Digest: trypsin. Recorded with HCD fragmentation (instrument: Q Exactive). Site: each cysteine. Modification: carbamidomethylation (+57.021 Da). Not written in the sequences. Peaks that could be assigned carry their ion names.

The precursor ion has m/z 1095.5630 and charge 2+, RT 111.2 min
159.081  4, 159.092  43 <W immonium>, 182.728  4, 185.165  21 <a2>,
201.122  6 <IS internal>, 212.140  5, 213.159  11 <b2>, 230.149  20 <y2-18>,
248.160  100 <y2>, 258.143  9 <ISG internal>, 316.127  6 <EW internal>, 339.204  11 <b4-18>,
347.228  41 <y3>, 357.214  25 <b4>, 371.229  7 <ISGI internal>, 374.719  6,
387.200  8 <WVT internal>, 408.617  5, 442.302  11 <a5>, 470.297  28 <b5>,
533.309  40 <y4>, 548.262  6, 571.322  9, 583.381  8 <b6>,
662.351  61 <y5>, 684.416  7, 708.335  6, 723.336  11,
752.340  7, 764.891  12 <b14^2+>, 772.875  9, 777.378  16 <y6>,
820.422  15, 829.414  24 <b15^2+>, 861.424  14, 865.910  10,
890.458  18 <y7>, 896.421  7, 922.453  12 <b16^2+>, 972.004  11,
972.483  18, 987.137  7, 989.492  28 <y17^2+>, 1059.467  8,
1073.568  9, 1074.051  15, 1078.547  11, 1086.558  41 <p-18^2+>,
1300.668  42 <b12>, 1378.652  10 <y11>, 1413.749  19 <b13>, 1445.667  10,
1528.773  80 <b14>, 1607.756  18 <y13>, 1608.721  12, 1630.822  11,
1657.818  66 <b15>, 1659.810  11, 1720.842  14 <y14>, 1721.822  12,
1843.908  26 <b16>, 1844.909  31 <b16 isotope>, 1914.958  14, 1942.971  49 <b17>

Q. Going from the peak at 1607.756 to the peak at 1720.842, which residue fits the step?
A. Delta = 113.086; match: leucine or isoleucine (L/I) (residue mass 113.084).

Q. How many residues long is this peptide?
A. It contains 19 residues.

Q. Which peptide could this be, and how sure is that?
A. VISGILTQGRCDIDEWVTK [very high, 99%]

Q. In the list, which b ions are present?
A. b2, b4, b5, b6, b12, b13, b14, b15, b16 and b17.

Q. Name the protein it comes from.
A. Retinoschisin (Rs1, Q9Z1L4), residues 132 to 150.